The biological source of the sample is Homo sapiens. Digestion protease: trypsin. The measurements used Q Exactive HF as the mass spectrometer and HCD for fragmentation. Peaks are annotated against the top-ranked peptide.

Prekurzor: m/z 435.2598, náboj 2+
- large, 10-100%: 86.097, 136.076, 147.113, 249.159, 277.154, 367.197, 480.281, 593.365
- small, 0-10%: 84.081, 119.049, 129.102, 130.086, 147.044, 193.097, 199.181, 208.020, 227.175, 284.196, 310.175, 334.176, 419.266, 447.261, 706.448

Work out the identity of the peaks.
147.113,y1 +K
480.281,y4 +VSF
593.365,y5 +L
706.448,y6 +L
277.154,b2 +YL
129.102,y1-H2O
130.086,y1-NH3
249.159,a2
199.181,internal LL-CO
227.175,internal LL
334.176,internal VSF
447.261,internal LVSF
84.081,immonium K-NH3
86.097,immonium L/I
136.076,immonium Y

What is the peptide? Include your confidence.
YLLVSFK (very likely, 95%)

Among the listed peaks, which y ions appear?
y1, y4, y5 and y6.